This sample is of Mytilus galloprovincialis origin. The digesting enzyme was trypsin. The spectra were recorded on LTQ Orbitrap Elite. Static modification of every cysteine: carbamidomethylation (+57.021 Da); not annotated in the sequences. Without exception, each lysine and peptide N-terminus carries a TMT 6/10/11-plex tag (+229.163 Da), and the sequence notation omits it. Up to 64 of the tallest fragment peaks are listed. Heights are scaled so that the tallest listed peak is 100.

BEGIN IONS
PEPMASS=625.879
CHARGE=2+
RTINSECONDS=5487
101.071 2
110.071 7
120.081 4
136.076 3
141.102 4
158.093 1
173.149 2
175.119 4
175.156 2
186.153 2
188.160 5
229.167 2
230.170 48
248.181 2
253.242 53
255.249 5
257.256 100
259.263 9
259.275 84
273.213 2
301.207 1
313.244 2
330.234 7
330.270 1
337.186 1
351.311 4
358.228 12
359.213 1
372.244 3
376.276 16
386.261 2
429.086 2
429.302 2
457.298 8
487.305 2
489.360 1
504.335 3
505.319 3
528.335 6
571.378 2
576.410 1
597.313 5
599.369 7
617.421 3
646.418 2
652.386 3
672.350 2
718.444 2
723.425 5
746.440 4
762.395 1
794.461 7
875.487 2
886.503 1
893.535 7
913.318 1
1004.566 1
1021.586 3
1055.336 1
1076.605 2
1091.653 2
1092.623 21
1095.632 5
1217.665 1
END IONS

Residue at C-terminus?
K, lysine.

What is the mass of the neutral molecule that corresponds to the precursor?
Neutral mass: 1249.743 Da; formula: (m/z − 1.00728) × 2.

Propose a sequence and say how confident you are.
QVAAFEK
Confidence in the match: firm
Also possible: none

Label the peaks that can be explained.
immonium Q (101.071), immonium F (120.081), whole tag (230.170), a1+ (330.234), b1+ (358.228), y1+ (376.276), a2+ (429.302), b2+ (457.298), y2-H2O+ (487.305), y2+ (505.319), b3+ (528.335), a4+ (571.378), b4+ (599.369), y3+ (652.386), a5+ (718.444), y4+ (723.425), b5+ (746.440), y5+ (794.461), b6+ (875.487), y6+ (893.535)

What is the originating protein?
Smoothelin (MGAL_10B010372, A0A8B6CU42), residues 1397 to 1403.

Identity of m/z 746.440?
m/z: 746.440 | Ion: b5+ | Description: the first 5 residues (QVAAF), charge 1+

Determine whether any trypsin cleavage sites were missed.
Missed cleavages: none.